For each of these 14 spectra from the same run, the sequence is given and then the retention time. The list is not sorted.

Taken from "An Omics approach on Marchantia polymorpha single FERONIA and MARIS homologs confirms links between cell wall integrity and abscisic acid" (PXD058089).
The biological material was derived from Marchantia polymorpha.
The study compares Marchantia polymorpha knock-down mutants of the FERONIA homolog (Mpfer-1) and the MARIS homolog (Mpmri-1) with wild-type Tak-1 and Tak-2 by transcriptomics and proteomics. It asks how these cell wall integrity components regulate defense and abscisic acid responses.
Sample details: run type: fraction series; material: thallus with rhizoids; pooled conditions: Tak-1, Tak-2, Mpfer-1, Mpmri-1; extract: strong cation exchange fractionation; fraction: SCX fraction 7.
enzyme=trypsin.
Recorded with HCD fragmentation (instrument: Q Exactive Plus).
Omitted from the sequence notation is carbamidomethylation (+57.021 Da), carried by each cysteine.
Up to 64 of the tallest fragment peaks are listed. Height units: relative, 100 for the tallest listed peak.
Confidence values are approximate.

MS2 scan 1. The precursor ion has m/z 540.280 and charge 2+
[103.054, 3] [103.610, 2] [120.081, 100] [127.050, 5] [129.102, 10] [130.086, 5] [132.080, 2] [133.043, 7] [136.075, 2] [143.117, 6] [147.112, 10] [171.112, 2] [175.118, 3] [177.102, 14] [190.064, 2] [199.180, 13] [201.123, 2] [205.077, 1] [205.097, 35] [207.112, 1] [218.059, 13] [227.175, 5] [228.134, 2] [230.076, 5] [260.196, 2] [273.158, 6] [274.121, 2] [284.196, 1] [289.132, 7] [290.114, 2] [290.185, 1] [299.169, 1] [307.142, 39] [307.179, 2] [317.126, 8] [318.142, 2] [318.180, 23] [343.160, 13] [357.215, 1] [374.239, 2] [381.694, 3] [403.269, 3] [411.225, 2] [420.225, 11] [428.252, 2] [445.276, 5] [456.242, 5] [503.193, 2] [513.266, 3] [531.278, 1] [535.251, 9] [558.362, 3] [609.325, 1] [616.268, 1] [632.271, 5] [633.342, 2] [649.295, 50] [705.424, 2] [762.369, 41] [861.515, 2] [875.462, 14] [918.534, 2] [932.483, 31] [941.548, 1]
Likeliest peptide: FGLINDICK
ID confidence: 99%
Fragment annotation: 120.08 -> immonium F; 129.10 -> y1-H2O; 130.09 -> y1-NH3; 133.04 -> immonium C(cam); 143.12 -> GL-CO internal; 147.11 -> y1; 171.11 -> GL internal; 177.10 -> a2; 199.18 -> LI-CO internal; 205.10 -> b2; 227.18 -> LI internal; 228.13 -> IN internal; 230.08 -> ND internal; 274.12 -> IC internal; 284.20 -> GLI internal; 289.13 -> y2-H2O; 290.11 -> y2-NH3; 290.19 -> a3; 307.14 -> y2; 318.18 -> b3; 343.16 -> IND internal; 381.69 -> y6++; 420.23 -> y3; 456.24 -> LIND internal; 503.19 -> NDIC internal; 531.28 -> prec-H2O++; 535.25 -> y4; 632.27 -> y5-NH3; 649.30 -> y5; 875.46 -> y7; 932.48 -> y8
RT (min): 73.8

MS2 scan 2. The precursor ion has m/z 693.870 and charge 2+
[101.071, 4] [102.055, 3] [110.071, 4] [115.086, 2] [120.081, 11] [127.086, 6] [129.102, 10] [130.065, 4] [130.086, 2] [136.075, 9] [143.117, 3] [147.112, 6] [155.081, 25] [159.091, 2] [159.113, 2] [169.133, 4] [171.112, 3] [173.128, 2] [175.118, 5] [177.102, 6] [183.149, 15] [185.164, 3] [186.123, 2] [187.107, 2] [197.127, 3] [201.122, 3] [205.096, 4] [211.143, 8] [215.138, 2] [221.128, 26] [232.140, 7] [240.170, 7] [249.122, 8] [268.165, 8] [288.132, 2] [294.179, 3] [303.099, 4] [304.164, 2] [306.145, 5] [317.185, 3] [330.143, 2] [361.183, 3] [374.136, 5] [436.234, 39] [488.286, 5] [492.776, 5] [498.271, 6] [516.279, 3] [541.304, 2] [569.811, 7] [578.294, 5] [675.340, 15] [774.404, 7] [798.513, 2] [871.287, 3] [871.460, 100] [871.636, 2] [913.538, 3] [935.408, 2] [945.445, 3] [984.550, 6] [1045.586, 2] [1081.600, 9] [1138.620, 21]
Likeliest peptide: TFGPLPVSNIEGR
ID confidence: 99%
Fragment annotation: 102.06 -> immonium E; 120.08 -> immonium F; 127.09 -> GP-CO internal; 155.08 -> GP internal; 159.11 -> VS-CO internal; 169.13 -> PV-CO internal; 175.12 -> y1; 177.10 -> FG-CO internal; 183.15 -> PL-CO internal; 187.11 -> VS internal; 197.13 -> PV internal; 205.10 -> FG internal; 211.14 -> PL internal; 221.13 -> a2; 232.14 -> y2; 249.12 -> b2; 268.17 -> GPL internal; 288.13 -> b3-H2O; 306.15 -> b3; 361.18 -> y3; 436.23 -> y8++; 488.29 -> a5; 492.78 -> y9++; 498.27 -> b5-H2O; 516.28 -> b5; 541.30 -> y10++; 569.81 -> y11++; 675.34 -> y6; 774.40 -> y7; 871.46 -> y8; 984.55 -> y9; 1081.60 -> y10; 1138.62 -> y11
RT (min): 78.0

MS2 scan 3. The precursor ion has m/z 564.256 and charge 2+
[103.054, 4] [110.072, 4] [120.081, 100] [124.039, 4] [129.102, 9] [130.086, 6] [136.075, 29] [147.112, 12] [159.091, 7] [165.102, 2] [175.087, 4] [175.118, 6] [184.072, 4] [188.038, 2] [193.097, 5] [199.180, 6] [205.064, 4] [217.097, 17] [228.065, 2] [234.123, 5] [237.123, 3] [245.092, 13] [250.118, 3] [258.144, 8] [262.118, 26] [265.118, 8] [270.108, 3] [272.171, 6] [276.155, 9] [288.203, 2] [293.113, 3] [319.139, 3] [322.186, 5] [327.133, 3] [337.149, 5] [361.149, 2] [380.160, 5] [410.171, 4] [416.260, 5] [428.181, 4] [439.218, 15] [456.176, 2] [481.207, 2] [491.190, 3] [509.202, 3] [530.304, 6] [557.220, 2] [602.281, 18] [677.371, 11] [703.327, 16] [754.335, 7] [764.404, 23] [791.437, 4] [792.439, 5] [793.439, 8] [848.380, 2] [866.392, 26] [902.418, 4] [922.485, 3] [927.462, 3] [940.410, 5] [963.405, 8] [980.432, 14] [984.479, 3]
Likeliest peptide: FNYTYYEK
ID confidence: 99%
Fragment annotation: 120.08 -> immonium F; 129.10 -> y1-H2O; 130.09 -> y1-NH3; 136.08 -> immonium Y; 147.11 -> y1; 234.12 -> a2; 237.12 -> YT-CO internal; 245.09 -> b2-NH3; 258.14 -> y2-H2O; 262.12 -> b2; 265.12 -> YT internal; 276.16 -> y2; 293.11 -> YE internal; 327.13 -> YY internal; 410.17 -> YTY-H2O internal; 428.18 -> YTY internal; 439.22 -> y3; 456.18 -> YYE internal; 509.20 -> b4-NH3; 557.22 -> TYYE internal; 602.28 -> y4; 703.33 -> y5; 848.38 -> y6-H2O; 866.39 -> y6; 980.43 -> y7
Another precursor seems to contribute: GSGYSFNGIAR (2+), giving 175.12 -> y1; 416.26 -> y4; 530.30 -> y5; 677.37 -> y6; 764.40 -> y7; 927.46 -> y8
RT (min): 54.0

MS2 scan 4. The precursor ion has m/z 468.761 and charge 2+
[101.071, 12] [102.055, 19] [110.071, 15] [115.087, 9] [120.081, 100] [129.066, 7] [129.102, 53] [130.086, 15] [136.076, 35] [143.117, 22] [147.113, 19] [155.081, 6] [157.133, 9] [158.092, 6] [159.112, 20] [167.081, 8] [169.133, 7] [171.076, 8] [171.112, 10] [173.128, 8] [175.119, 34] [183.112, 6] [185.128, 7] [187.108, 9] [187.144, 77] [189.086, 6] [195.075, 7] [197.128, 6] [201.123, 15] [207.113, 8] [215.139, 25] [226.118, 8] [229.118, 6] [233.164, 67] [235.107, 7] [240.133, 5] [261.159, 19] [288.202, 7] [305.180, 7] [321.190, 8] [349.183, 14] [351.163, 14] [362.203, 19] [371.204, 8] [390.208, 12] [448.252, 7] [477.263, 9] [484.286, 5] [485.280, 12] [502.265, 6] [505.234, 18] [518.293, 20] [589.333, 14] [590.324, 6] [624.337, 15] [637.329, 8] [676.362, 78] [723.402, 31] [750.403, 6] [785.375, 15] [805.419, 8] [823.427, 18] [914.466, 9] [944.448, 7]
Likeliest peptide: LFSAGVGSAK
ID confidence: 99%
Fragment annotation: 120.08 -> immonium F; 129.10 -> y1-H2O; 130.09 -> y1-NH3; 147.11 -> y1; 201.12 -> y2-NH3; 233.16 -> a2; 261.16 -> b2; 305.18 -> y3; 362.20 -> y4; 518.29 -> y6; 589.33 -> y7; 676.36 -> y8; 805.42 -> y9-H2O; 823.43 -> y9
RT (min): 40.2

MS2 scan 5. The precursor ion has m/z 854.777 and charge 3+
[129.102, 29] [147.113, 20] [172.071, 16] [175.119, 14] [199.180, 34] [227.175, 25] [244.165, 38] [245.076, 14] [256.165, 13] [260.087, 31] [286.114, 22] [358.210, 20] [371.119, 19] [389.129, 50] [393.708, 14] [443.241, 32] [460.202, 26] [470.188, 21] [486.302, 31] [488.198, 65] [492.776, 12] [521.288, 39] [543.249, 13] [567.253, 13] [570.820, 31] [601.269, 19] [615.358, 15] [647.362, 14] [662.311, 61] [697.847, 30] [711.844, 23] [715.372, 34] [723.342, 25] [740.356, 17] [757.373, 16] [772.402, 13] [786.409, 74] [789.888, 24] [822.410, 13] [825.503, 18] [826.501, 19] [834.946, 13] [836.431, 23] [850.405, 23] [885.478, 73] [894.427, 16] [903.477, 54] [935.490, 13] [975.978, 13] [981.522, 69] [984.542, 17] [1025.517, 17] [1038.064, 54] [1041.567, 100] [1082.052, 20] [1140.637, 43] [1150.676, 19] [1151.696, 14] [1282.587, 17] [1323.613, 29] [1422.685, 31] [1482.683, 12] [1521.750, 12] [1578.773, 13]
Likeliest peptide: SGDEVIGVHSLNDVVGVVANDKNPK
ID confidence: 99%
Fragment annotation: 129.10 -> y1-H2O; 147.11 -> y1; 244.17 -> y2; 245.08 -> DE internal; 256.17 -> VVG internal; 260.09 -> b3; 358.21 -> y3; 371.12 -> b4-H2O; 389.13 -> b4; 393.71 -> y7++; 443.24 -> y8++; 460.20 -> a5; 470.19 -> b5-H2O; 486.30 -> y4; 488.20 -> b5; 492.78 -> y9++; 521.29 -> y10++; 570.82 -> y11++; 662.31 -> b13++; 711.84 -> b14++; 715.37 -> y6; 757.37 -> b8; 786.41 -> y7; 789.89 -> b16++; 834.95 -> y16++; 885.48 -> y8; 894.43 -> b9; 903.48 -> y17++; 981.52 -> y19++; 984.54 -> y9; 1038.06 -> y20++; 1041.57 -> y10; 1140.64 -> y11; 1323.61 -> b13; 1422.69 -> b14; 1521.75 -> b15; 1578.77 -> b16
RT (min): 80.1

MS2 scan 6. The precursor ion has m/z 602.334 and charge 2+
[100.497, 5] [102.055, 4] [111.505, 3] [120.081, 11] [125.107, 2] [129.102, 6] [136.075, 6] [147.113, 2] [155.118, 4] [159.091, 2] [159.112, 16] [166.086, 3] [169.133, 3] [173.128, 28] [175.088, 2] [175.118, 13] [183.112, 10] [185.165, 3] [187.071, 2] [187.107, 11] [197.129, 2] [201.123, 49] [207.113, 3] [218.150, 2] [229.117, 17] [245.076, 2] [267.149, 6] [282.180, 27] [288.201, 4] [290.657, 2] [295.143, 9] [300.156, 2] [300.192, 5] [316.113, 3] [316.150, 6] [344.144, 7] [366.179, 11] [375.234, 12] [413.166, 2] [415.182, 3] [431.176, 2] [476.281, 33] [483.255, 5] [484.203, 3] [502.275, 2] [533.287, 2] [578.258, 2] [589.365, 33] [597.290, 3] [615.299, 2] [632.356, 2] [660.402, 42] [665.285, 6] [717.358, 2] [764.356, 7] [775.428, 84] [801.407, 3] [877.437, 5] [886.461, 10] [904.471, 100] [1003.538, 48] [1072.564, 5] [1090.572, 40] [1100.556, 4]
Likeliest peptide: LSVEDALTSLR
ID confidence: 99%
Fragment annotation: 102.06 -> immonium E; 159.11 -> SV-CO internal; 173.13 -> a2; 175.12 -> y1; 183.11 -> b2-H2O; 187.07 -> DA internal; 187.11 -> SV internal; 201.12 -> b2; 229.12 -> VE internal; 245.08 -> ED internal; 282.18 -> b3-H2O; 288.20 -> y2; 300.16 -> DAL internal; 300.19 -> b3; 316.11 -> EDA internal; 316.15 -> SVE internal; 344.14 -> VED internal; 375.23 -> y3; 415.18 -> VEDA internal; 431.18 -> SVED internal; 476.28 -> y4; 502.28 -> y9++; 589.37 -> y5; 597.29 -> b6-H2O; 615.30 -> b6; 660.40 -> y6; 775.43 -> y7; 886.46 -> y8-H2O; 904.47 -> y8; 1003.54 -> y9; 1072.56 -> y10-H2O; 1090.57 -> y10
RT (min): 84.2

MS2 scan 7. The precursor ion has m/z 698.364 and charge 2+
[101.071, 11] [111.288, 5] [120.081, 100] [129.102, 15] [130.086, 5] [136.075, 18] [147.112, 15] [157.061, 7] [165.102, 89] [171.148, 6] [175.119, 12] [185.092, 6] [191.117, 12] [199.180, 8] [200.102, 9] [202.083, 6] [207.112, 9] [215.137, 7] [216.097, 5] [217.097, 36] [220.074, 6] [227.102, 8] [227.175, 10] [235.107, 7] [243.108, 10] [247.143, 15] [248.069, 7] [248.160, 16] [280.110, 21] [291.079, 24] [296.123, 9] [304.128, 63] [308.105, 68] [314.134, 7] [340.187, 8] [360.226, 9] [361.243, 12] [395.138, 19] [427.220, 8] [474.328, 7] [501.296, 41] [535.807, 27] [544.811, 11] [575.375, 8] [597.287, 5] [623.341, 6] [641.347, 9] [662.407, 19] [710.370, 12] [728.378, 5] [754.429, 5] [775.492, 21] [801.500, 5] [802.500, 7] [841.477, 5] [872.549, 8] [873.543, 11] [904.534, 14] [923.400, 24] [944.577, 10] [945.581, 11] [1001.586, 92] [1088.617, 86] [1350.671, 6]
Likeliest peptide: FCSPELSTIITK
ID confidence: 99%
Fragment annotation: 120.08 -> immonium F; 129.10 -> y1-H2O; 130.09 -> y1-NH3; 147.11 -> y1; 185.09 -> SP internal; 199.18 -> II-CO internal; 215.14 -> TI internal; 220.07 -> CS-CO internal; 227.10 -> PE internal; 227.18 -> II internal; 248.07 -> CS internal; 248.16 -> y2; 280.11 -> a2; 296.12 -> SPE-H2O internal; 308.11 -> b2; 314.13 -> SPE internal; 340.19 -> PEL internal; 361.24 -> y3; 395.14 -> b3; 427.22 -> SPEL internal; 474.33 -> y4; 501.30 -> y9++; 535.81 -> y10-H2O++; 544.81 -> y10++; 575.38 -> y5; 641.35 -> PELSTI internal; 662.41 -> y6; 775.49 -> y7; 904.53 -> y8; 1001.59 -> y9; 1088.62 -> y10
RT (min): 78.6

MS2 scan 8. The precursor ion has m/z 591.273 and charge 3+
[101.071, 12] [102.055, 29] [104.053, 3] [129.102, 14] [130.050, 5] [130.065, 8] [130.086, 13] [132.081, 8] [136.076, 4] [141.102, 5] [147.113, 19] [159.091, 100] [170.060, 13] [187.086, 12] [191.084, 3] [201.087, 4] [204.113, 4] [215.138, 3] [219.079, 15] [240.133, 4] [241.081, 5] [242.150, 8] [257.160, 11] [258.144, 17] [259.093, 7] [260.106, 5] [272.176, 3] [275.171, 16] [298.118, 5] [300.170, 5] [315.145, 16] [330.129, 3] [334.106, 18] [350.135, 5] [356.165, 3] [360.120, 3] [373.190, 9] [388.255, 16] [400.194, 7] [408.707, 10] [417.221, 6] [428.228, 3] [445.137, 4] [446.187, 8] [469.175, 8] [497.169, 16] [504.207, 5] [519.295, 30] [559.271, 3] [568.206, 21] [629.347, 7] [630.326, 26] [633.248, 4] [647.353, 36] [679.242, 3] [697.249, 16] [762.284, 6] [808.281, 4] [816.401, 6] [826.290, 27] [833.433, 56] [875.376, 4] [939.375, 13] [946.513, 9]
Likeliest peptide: M(ox)ADYAEELWQMLQK
ID confidence: 99%
Fragment annotation: 101.07 -> immonium Q; 102.06 -> immonium E; 104.05 -> immonium M; 129.10 -> y1-H2O; 130.09 -> y1-NH3; 136.08 -> immonium Y; 147.11 -> y1; 159.09 -> immonium W; 191.08 -> a2; 201.09 -> AE internal; 219.08 -> b2; 241.08 -> EE-H2O internal; 242.15 -> LQ internal; 257.16 -> y2-H2O; 258.14 -> y2-NH3; 259.09 -> EE internal; 260.11 -> QM internal; 272.18 -> LW-CO internal; 275.17 -> y2; 300.17 -> LW internal; 315.15 -> WQ internal; 330.13 -> AEE internal; 334.11 -> b3; 350.14 -> ADY internal; 373.19 -> QML internal; 388.26 -> y3; 408.71 -> y6-NH3++; 417.22 -> y6++; 428.23 -> LWQ internal; 446.19 -> WQM internal; 469.18 -> a4; 497.17 -> b4; 504.21 -> b5-CH4SO; 519.30 -> y4; 559.27 -> LWQM internal; 568.21 -> b5; 630.33 -> y5-NH3; 633.25 -> b6-CH4SO; 647.35 -> y5; 679.24 -> b6-H2O; 697.25 -> b6; 808.28 -> b7-H2O; 816.40 -> y6-NH3; 826.29 -> b7; 833.43 -> y6; 875.38 -> b8-CH4SO; 939.38 -> b8; 946.51 -> y7
RT (min): 96.1

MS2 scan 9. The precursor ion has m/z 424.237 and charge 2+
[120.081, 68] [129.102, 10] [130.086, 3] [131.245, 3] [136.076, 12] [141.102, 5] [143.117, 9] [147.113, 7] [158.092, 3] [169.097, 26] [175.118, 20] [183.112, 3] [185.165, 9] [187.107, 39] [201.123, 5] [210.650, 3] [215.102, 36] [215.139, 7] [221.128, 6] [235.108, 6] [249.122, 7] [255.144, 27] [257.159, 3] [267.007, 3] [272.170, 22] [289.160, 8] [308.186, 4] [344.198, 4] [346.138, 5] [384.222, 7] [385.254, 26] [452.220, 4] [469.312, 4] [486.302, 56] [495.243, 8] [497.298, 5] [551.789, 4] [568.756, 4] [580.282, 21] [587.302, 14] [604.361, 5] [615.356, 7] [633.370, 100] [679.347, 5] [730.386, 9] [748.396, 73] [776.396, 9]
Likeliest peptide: VDFTLPR
ID confidence: 99%
Fragment annotation: 120.08 -> immonium F; 158.09 -> y1-NH3; 175.12 -> y1; 187.11 -> a2; 215.10 -> b2; 215.14 -> TL internal; 221.13 -> FT-CO internal; 249.12 -> FT internal; 255.14 -> y2-NH3; 272.17 -> y2; 308.19 -> y5-H2O++; 385.25 -> y3; 486.30 -> y4; 615.36 -> y5-H2O; 633.37 -> y5; 730.39 -> y6-H2O; 748.40 -> y6
RT (min): 67.0

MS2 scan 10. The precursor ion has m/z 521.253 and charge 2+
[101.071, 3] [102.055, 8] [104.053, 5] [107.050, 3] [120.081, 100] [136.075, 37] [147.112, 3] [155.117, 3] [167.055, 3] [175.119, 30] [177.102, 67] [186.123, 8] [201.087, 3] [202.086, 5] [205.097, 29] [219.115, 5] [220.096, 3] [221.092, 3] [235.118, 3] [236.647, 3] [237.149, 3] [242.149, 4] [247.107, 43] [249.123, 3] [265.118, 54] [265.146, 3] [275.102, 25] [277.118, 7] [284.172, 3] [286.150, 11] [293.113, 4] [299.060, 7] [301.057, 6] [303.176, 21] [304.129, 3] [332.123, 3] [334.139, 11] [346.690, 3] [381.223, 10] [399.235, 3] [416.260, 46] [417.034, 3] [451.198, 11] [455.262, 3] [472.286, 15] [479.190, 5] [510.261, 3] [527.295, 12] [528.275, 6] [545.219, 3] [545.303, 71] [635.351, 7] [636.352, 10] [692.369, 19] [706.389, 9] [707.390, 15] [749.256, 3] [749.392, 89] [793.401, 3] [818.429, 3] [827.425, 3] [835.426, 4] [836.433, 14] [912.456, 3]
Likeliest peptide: EYGFELQR
ID confidence: 99%
Fragment annotation: 101.07 -> immonium Q; 102.06 -> a1; 120.08 -> immonium F; 136.08 -> immonium Y; 175.12 -> y1; 177.10 -> GF-CO internal; 205.10 -> GF internal; 221.09 -> YG internal; 242.15 -> LQ internal; 249.12 -> FE-CO internal; 265.12 -> a2; 275.10 -> b2-H2O; 277.12 -> FE internal; 286.15 -> y2-NH3; 293.11 -> b2; 303.18 -> y2; 332.12 -> b3-H2O; 334.14 -> GFE internal; 346.69 -> y5++; 399.24 -> y3-NH3; 416.26 -> y3; 479.19 -> b4-H2O; 527.30 -> y4-H2O; 528.28 -> y4-NH3; 545.30 -> y4; 692.37 -> y5; 749.39 -> y6; 912.46 -> y7
RT (min): 60.5

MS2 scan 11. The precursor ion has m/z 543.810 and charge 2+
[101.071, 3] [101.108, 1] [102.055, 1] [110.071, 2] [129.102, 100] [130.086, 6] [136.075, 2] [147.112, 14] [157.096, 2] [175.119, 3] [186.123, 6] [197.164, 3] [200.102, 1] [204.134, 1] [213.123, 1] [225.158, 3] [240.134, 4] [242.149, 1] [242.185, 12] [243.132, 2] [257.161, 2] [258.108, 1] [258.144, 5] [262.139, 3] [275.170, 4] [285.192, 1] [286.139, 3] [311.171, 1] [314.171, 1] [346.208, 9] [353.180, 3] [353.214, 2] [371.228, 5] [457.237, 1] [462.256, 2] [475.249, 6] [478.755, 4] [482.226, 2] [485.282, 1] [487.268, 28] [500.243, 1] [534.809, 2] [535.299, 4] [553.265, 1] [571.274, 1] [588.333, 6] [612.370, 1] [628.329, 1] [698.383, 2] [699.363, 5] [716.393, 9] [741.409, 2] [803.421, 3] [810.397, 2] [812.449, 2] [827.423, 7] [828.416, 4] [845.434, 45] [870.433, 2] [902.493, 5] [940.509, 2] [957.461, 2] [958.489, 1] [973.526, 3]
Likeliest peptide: LKEQLEAQK
ID confidence: 99%
Fragment annotation: 101.07 -> immonium Q; 101.11 -> immonium K; 102.06 -> immonium E; 129.10 -> y1-H2O; 130.09 -> y1-NH3; 147.11 -> y1; 200.10 -> AQ internal; 225.16 -> b2-NH3; 242.15 -> QL internal; 242.19 -> b2; 243.13 -> LE internal; 257.16 -> y2-H2O; 258.11 -> EQ internal; 258.14 -> y2-NH3; 275.17 -> y2; 314.17 -> LEA internal; 346.21 -> y3; 353.21 -> b3-H2O; 371.23 -> b3; 457.24 -> y4-H2O; 475.25 -> y4; 478.76 -> y8-NH3++; 487.27 -> y8++; 534.81 -> prec-H2O++; 535.30 -> prec-NH3++; 588.33 -> y5; 612.37 -> b5; 698.38 -> y6-H2O; 699.36 -> y6-NH3; 716.39 -> y6; 741.41 -> b6; 812.45 -> b7; 827.42 -> y7-H2O; 845.43 -> y7; 940.51 -> b8; 973.53 -> y8
Another precursor seems to contribute: GKVNNITVDK (2+), giving 186.12 -> b2; 262.14 -> y2; 285.19 -> b3; 462.26 -> y4; 803.42 -> y7; 902.49 -> y8
RT (min): 18.1

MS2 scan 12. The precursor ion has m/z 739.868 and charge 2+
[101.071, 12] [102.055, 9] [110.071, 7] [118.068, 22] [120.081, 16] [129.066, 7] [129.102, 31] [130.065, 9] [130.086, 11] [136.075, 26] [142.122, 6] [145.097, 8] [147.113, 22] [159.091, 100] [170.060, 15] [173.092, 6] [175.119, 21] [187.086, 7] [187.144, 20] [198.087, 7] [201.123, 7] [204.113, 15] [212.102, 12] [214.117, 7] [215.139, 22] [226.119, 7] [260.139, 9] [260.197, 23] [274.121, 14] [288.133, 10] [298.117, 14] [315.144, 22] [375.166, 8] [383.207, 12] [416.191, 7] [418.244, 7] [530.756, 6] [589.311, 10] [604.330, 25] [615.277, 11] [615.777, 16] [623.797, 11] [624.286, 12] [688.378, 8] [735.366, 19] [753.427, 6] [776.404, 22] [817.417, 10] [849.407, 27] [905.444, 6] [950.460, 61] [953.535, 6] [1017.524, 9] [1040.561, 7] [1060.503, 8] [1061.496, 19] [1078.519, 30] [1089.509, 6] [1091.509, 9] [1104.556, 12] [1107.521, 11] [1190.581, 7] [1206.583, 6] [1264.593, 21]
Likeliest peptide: LTWQTNMGTADLK
ID confidence: 99%
Fragment annotation: 101.07 -> immonium Q; 129.10 -> y1-H2O; 130.09 -> y1-NH3; 145.10 -> TA-CO internal; 147.11 -> y1; 159.09 -> immonium W; 173.09 -> TA internal; 187.14 -> a2; 215.14 -> b2; 260.14 -> TW-CO internal; 260.20 -> y2; 288.13 -> TW internal; 315.14 -> WQ internal; 383.21 -> b3-H2O; 416.19 -> TWQ internal; 530.76 -> y10-H2O++; 604.33 -> y6; 623.80 -> y11-H2O++; 624.29 -> y11-NH3++; 735.37 -> y7; 849.41 -> y8; 950.46 -> y9; 1060.50 -> y10-H2O; 1061.50 -> y10-NH3; 1078.52 -> y10; 1264.59 -> y11
RT (min): 74.1

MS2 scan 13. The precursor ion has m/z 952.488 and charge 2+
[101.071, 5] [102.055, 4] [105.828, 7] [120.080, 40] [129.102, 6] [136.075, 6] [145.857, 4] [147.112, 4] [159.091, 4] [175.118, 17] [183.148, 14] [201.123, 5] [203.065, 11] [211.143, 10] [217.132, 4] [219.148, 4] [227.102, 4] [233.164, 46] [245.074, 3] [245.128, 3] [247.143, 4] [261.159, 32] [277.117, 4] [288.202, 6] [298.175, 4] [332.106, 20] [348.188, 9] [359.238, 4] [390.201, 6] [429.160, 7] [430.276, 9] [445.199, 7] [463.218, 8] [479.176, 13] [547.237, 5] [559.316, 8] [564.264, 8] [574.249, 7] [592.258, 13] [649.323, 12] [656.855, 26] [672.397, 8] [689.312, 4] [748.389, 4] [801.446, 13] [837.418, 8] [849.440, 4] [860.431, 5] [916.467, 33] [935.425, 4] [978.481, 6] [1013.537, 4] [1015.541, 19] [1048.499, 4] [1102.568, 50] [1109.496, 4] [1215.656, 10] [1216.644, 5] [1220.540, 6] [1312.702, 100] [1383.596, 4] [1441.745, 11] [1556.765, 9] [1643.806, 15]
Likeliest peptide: FLSDEPISVDELEAAIR
ID confidence: 99%
Fragment annotation: 102.06 -> immonium E; 120.08 -> immonium F; 175.12 -> y1; 183.15 -> PI-CO internal; 201.12 -> LS internal; 203.07 -> SD internal; 211.14 -> PI internal; 227.10 -> EP internal; 233.16 -> a2; 245.07 -> DE internal; 261.16 -> b2; 288.20 -> y2; 298.18 -> PIS internal; 332.11 -> SDE internal; 348.19 -> b3; 359.24 -> y3; 429.16 -> SDEP internal; 430.28 -> y4; 463.22 -> b4; 559.32 -> y5; 564.26 -> a5; 574.25 -> b5-H2O; 592.26 -> b5; 656.86 -> y12++; 672.40 -> y6; 689.31 -> b6; 801.45 -> y7; 916.47 -> y8; 1015.54 -> y9; 1102.57 -> y10; 1215.66 -> y11; 1312.70 -> y12; 1441.75 -> y13; 1556.77 -> y14; 1643.81 -> y15
RT (min): 92.7

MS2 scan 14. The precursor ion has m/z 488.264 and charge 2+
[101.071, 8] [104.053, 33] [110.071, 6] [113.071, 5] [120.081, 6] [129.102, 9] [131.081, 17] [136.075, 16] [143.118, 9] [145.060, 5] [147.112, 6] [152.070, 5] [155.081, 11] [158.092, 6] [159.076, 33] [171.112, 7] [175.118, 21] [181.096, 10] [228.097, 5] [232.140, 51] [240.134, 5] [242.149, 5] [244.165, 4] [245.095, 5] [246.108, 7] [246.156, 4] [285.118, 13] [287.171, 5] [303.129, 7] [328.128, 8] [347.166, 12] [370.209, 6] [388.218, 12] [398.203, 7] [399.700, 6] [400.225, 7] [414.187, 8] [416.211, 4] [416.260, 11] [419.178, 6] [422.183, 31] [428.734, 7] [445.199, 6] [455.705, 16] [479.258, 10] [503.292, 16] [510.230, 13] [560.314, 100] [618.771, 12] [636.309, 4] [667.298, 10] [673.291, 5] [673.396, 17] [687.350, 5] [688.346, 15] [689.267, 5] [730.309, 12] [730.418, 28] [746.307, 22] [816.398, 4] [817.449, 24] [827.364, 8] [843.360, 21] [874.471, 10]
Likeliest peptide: TGSGLGSGLAR
ID confidence: 99%
Fragment annotation: 131.08 -> a2; 143.12 -> GL-CO internal; 145.06 -> GS internal; 158.09 -> y1-NH3; 159.08 -> b2; 171.11 -> GL internal; 175.12 -> y1; 228.10 -> b3-H2O; 242.15 -> GLA internal; 246.11 -> b3; 246.16 -> y2; 285.12 -> b4-H2O; 303.13 -> b4; 388.22 -> a5; 398.20 -> b5-H2O; 400.23 -> y9-H2O++; 416.21 -> b5; 416.26 -> y4; 428.73 -> y10-H2O++; 479.26 -> prec-H2O++; 503.29 -> y5; 560.31 -> y6; 673.40 -> y7; 730.42 -> y8; 817.45 -> y9; 874.47 -> y10
Another precursor seems to contribute: M(ox)PGYYDGR (2+), giving 232.14 -> y2; 245.10 -> b2; 347.17 -> y3; 510.23 -> y4; 673.29 -> y5; 730.31 -> y6; 827.36 -> y7
RT (min): 32.6